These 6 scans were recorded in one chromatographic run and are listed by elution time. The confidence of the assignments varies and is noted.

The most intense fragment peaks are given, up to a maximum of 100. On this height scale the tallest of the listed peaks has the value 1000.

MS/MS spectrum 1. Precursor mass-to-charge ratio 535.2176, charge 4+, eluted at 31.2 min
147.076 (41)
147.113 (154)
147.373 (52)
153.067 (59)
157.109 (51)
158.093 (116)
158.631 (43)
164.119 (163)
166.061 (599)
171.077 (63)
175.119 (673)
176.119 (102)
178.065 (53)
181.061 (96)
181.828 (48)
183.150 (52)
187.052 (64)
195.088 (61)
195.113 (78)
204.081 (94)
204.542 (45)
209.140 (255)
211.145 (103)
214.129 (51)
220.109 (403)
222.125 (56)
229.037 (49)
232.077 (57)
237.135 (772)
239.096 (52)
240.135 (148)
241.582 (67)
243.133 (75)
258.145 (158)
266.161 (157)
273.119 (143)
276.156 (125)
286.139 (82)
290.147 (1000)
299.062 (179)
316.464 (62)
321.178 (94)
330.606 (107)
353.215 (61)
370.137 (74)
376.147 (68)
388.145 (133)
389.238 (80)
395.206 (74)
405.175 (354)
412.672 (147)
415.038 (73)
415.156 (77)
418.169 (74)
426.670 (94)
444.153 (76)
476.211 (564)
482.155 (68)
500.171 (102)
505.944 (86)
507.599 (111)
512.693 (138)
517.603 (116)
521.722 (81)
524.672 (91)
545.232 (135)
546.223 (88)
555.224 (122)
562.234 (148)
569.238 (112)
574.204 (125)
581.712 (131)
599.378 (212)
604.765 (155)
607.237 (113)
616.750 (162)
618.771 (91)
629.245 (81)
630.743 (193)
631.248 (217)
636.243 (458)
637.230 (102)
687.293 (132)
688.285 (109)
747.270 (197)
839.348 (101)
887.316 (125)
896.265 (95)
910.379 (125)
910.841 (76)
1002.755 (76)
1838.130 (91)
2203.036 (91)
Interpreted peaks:
175.12  y1 +R
290.15  y2 +D
405.18  y3 +D
476.21  y4 +A
636.24  y5 +C[+57.0215]
887.32  y14++
237.14  b2 +VH
574.20  b9++
630.74  b10++ +L
687.29  b11++ +L
157.11  y1-H2O
158.09  y1-NH3
273.12  y2-NH3
388.15  y3-NH3
747.27  y6-H2O
545.23  y9-NH3++
209.14  a2
286.14  int(GDL)
631.25  b10++ isotope
Sequence: VHKEC[+57.0215]C[+57.0215]HGDLLEC[+57.0215]ADDR with an aluminium ion in place of three protons (+23.958 Da); the site is not settled
Confidence: strong

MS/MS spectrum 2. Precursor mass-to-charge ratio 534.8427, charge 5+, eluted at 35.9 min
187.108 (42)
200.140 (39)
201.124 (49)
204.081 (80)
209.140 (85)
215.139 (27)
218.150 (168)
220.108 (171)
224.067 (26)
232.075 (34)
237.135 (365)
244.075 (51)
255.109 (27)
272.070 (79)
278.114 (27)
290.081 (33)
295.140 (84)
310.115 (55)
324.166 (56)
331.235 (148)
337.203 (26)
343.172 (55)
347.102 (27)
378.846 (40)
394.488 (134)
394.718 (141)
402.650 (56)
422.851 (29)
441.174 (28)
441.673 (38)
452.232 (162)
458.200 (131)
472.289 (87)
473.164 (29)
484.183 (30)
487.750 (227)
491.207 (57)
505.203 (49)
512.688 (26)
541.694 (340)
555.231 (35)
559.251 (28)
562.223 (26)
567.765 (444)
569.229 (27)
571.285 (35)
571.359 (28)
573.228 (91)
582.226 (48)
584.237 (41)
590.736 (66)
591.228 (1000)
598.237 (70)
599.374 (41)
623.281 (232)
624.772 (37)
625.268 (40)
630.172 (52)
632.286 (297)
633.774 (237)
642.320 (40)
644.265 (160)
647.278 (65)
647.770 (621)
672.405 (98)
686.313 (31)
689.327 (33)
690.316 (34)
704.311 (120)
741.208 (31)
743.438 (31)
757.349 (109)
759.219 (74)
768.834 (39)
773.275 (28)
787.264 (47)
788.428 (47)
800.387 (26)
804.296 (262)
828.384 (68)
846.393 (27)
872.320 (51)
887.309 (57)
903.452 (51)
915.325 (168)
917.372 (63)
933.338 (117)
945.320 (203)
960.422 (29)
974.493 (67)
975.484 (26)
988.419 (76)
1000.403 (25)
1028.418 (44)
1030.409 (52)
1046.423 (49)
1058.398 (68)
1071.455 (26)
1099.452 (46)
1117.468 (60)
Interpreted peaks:
218.15  y2 +AK
331.24  y3 +L
337.20  y6++ +RAD
788.43  y7 +D
394.72  y7++
903.45  y8 +D
452.23  y8++
974.49  y9 +A
487.75  y9++
567.77  y10++ +C[+57.0215]
378.85  y10+++
632.29  y11++ +E
237.14  b2 +VH
505.20  b7++
591.23  b9++ +GD
394.49  b9+++
647.77  b10++ +L
704.31  b11++ +L
768.83  b12++ +E
200.14  y2-H2O
201.12  y2-NH3
559.25  y10-NH3++
623.28  y11-H2O++
582.23  b9-H2O++
209.14  a2
204.08  int(C[+57.0215]A-CO)
232.08  int(C[+57.0215]A)
272.07  int(EC[+57.0215]-H2O)
290.08  int(EC[+57.0215])
310.12  int(HGD)
324.17  int(HK[+58.0055])
343.17  int(DRA)
347.10  int(C[+57.0215]AD)
458.20  int(ADDR)
Sequence: VHK[+58.0055]EC[+57.0215]C[+57.0215]HGDLLEC[+57.0215]ADDRADLAK
Confidence: moderate

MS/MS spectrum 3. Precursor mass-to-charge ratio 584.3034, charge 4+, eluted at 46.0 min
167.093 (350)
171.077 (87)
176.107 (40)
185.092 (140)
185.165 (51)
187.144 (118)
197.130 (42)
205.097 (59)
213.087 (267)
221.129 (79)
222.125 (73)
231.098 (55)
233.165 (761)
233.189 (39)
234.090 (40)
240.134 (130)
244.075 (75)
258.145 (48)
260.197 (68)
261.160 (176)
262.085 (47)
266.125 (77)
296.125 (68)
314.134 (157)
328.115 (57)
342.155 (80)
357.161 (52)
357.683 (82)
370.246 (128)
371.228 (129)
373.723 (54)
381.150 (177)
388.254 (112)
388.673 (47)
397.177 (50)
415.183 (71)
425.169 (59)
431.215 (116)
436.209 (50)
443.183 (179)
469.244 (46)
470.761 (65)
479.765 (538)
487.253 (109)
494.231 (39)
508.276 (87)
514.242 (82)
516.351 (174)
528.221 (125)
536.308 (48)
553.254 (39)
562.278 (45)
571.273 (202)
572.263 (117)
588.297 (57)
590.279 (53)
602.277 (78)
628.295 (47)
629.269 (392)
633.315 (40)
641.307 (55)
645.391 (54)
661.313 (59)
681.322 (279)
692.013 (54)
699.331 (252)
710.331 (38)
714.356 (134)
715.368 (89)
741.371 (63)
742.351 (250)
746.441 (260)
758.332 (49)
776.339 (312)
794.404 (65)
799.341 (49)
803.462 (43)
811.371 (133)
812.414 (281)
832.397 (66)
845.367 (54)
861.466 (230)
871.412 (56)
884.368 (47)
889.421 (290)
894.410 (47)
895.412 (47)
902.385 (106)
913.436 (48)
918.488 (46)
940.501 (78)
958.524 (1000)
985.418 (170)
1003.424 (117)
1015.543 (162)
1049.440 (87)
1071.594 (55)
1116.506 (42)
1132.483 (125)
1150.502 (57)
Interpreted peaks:
260.20  y2 +IK
388.25  y3 +Q
516.35  y4 +K
645.39  y5 +E
746.44  y6 +T
373.72  y6++
861.47  y7 +D
958.52  y8 +P
479.77  y8++
1071.59  y9 +L
536.31  y9++
692.01  y17+++
261.16  b2 +LF
889.42  b7
370.25  y3-H2O
371.23  y3-NH3
940.50  y8-H2O
470.76  y8-H2O++
871.41  b7-H2O
436.21  b7-H2O++
233.17  a2
296.13  int(PDT-H2O)
314.13  int(PDT)
381.15  int(H[+57.0215]AD)
487.25  int(TEKQ)
514.24  int(TFH[+57.0215]A)
528.22  int(FH[+57.0215]AD)
571.27  int(PDTEK)
699.33  int(PDTEKQ)
Sequence: LFTFH[+57.0215]ADIC[+57.0215]TLPDTEKQIK
Confidence: weak
Could also be: LFTFHAD[+57.0215]IC[+57.0215]TLPDTEKQIK (very weak)

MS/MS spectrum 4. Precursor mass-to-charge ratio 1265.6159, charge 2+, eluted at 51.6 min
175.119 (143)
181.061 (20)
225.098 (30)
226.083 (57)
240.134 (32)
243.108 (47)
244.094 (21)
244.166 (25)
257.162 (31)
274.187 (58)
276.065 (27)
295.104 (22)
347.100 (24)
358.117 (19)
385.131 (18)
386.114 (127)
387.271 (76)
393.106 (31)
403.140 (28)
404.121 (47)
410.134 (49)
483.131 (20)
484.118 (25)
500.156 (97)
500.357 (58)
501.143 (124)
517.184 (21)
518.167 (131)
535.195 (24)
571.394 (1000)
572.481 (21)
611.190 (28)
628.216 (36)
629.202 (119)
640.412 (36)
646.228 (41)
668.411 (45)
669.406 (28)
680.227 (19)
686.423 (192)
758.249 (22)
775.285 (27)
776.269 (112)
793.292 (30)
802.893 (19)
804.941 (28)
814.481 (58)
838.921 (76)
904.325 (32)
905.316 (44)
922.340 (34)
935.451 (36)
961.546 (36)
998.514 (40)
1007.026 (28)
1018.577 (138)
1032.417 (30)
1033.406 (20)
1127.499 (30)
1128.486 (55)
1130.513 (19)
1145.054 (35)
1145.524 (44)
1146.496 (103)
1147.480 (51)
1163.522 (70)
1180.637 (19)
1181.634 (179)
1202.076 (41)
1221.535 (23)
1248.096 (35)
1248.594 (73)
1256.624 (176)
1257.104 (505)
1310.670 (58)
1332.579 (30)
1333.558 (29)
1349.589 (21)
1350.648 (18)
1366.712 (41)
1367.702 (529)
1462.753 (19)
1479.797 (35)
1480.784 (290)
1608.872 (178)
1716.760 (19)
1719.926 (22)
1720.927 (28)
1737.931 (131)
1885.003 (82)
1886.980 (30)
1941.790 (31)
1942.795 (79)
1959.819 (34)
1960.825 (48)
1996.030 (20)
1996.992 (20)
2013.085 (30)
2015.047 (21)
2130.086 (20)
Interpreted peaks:
175.12  y1 +R
274.19  y2 +V
387.27  y3 +I
500.36  y4 +L
571.39  y5 +A
686.42  y6 +N[+0.9840]
814.48  y7 +Q
961.55  y8 +F
1018.58  y9 +G
1181.63  y10 +Y
1310.67  y11 +E
1367.70  y12 +G
1480.78  y13 +L
1608.87  y14 +K
804.94  y14++
1737.93  y15 +E
1885.00  y16 +F
1007.03  y17++ +Q
243.11  b2 +QN
403.14  b3 +C[+57.0215]
518.17  b4 +D
646.23  b5 +Q
793.29  b6 +F
922.34  b7 +E
1163.52  b9 +KL
1349.59  b11 +GE
1716.76  b14 +YGF
1959.82  b16 +QN[+0.9840]
257.16  y2-NH3
669.41  y6-NH3
1462.75  y13-H2O
1719.93  y15-H2O
1996.03  y17-NH3
998.51  y17-NH3++
225.10  b2-H2O
226.08  b2-NH3
385.13  b3-H2O
386.11  b3-NH3
500.16  b4-H2O
501.14  b4-NH3
628.22  b5-H2O
629.20  b5-NH3
775.29  b6-H2O
776.27  b6-NH3
904.33  b7-H2O
905.32  b7-NH3
1032.42  b8-H2O
1033.41  b8-NH3
1145.52  b9-H2O
1146.50  b9-NH3
1941.79  b16-H2O
1942.80  b16-NH3
1256.62  precursor-H2O++
1257.10  precursor-NH3++
244.09  int(DQ)
276.07  int(C[+57.0215]D)
404.12  int(C[+57.0215]DQ)
1720.93  y15-H2O isotope
1960.83  b16 isotope
Sequence: QNC[+57.0215]DQFEKLGEYGFQN[+0.9840]ALIVR
Confidence: very strong
Molecular formula: C111H168N30O36S
Calculated mass: 2529.1958 Da
Intensity explained: 82%
Bonds covered: 19 of 20
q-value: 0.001
Order taken from the database: Q1-N2

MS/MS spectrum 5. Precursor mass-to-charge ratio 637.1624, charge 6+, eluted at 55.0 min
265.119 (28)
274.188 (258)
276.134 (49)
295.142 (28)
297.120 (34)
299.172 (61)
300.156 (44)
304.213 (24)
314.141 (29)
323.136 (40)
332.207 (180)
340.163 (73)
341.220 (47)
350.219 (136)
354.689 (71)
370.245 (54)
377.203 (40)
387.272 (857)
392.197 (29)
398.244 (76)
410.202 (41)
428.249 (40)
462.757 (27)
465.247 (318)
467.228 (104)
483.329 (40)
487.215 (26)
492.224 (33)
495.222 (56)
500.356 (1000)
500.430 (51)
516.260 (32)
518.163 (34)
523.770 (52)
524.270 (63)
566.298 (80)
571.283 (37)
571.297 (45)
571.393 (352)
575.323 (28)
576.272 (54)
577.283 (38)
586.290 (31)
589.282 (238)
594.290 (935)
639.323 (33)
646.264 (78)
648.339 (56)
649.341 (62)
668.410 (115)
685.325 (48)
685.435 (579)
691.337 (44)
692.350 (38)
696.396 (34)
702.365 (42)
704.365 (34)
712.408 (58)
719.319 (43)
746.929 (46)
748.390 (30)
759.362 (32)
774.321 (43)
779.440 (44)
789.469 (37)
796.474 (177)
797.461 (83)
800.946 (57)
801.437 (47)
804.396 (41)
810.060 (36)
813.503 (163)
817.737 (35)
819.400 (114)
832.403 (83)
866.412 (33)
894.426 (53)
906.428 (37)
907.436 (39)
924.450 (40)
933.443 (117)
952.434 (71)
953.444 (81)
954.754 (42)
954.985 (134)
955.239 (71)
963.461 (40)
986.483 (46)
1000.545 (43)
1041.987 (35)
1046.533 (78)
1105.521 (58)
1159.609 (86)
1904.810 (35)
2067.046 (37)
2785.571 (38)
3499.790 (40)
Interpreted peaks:
274.19  y2 +VR
387.27  y3 +I
500.36  y4 +L
571.39  y5 +A
685.44  y6 +N
813.50  y7 +Q
350.22  b3 +HLV
465.25  b4 +D
594.29  b5 +E
691.34  b6 +P
819.40  b7 +Q
410.20  b7++
933.44  b8 +N
467.23  b8++
1046.53  b9 +L
523.77  b9++
1159.61  b10 +I
370.25  y3-NH3
483.33  y4-NH3
668.41  y6-NH3
796.47  y7-NH3
1000.55  y9-NH3
332.21  b3-H2O
576.27  b5-H2O
571.30  b10-H2O++
894.43  b15-NH3++
566.30  a5
276.13  int(QF)
299.17  int(NAL)
300.16  int(LGE)
340.16  int(PQN)
341.22  int(NLI)
428.25  int(EKLG)
518.16  int(QNC[+57.0215]D)
524.27  b9++ isotope
Sequence: HLVDEPQNLIKQNC[+57.0215]DQFEKLGEYGFQNALIVR as its M+2 isotope
Confidence: weak
Could also be: HLVDEPQNLIKQN[+0.9840]C[+57.0215]DQFEKLGEYGFQNALIVR as its M+1 isotope (very weak); HLVDEPQNLIKQ[+0.9840]NC[+57.0215]DQFEKLGEYGFQNALIVR as its M+1 isotope (very weak); HLVDEPQNLIKQNC[+57.0215]DQ[+0.9840]FEKLGEYGFQNALIVR as its M+1 isotope (very weak)

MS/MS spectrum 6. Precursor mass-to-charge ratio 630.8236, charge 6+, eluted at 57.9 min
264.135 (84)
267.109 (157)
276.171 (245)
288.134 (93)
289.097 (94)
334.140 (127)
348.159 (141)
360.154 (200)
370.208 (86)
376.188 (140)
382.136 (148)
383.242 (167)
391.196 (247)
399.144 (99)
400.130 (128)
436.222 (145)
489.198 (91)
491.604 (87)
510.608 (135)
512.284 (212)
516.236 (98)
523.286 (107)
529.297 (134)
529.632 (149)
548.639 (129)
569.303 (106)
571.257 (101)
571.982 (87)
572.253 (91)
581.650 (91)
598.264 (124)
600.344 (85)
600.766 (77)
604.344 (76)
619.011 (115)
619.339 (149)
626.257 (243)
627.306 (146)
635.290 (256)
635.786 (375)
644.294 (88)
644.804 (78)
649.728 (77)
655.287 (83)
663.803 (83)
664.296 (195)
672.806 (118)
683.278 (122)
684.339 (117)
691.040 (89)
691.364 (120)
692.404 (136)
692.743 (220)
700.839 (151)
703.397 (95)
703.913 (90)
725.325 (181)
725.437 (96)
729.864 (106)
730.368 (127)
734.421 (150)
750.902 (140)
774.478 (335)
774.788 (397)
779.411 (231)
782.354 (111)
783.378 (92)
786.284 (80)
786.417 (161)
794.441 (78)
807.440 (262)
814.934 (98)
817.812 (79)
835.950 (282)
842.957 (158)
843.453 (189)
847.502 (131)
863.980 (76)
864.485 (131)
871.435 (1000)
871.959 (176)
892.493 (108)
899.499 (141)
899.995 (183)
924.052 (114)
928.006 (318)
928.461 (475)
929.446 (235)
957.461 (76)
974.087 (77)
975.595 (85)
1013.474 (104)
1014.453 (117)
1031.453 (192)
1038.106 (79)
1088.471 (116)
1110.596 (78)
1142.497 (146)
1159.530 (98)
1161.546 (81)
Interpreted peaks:
383.24  y3 +HVK
512.28  y4 +E
627.31  y5 +D
871.44  y7 +PF
436.22  y7++
1031.45  y8 +C[+57.0215]
516.24  y8++
1159.53  y9 +Q
644.29  y10++ +Q
700.84  y11++ +L
782.35  y12++ +Y
276.17  b2 +FK
391.20  b3 +D
1013.47  b8
729.86  b12++
779.41  b13++ +V
835.95  b14++ +L
892.49  b15++ +I
928.01  b16++ +A
619.01  b16+++
1014.45  y8-NH3
1142.50  y9-NH3
571.26  y9-H2O++
635.29  y10-H2O++
635.79  y10-NH3++
572.25  b9-NH3++
360.15  int(PFD)
370.21  int(LQQ)
382.14  int(DEH)
489.20  int(PFDE)
626.26  int(PFDEH)
725.33  int(PFDEHV)
730.37  b12++ isotope
Sequence: FKDLGEEH[+57.0215]FKGLVLIAFSQYLQQC[+57.0215]PFDEHVK
Confidence: weak
Could also be: FKDLGEE[+57.0215]HFKGLVLIAFSQYLQQC[+57.0215]PFDEHVK (very weak); FKDLGE[+57.0215]EHFKGLVLIAFSQYLQQC[+57.0215]PFDEHVK (very weak)

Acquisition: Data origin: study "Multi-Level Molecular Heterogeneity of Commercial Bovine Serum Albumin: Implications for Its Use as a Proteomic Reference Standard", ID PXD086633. The sample originates from Bos taurus. Conditions of this sample: material: commercial serum albumin preparation; commercial source: VWR; extract: reduced, carbamidomethylated, trypsin digest. The protein sample was treated with trypsin for digestion. Peptides were fragmented with HCD and the spectra were recorded on Q Exactive.